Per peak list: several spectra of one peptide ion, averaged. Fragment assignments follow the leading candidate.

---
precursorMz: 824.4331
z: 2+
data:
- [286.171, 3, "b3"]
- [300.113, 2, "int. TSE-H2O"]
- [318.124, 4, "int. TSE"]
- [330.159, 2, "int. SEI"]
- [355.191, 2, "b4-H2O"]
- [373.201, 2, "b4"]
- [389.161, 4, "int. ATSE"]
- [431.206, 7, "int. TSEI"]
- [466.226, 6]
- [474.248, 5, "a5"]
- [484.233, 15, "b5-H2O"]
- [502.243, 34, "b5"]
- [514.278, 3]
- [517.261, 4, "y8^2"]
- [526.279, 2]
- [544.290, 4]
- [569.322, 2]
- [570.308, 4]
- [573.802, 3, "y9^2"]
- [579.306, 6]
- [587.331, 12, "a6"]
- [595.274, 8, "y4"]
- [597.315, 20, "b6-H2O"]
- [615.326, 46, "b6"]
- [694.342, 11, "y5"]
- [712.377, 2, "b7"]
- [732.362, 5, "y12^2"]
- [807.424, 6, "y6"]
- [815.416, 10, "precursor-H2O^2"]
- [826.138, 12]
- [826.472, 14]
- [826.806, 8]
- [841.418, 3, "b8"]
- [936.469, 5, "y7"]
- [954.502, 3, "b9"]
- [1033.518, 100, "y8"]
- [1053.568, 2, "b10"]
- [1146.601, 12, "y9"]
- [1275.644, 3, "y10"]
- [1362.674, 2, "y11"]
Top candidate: LATSEIPEIVEQYR
Reliability: near certain, 99%
Other possibilities: none in contention
Molecular formula: C73H118N18O25
Share of listed intensity explained: 85%
Bonds covered: 9 of 13
Order taken from the database: L1-A2, E11-R14

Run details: The material is from Zea mays. Dissociation method: CID.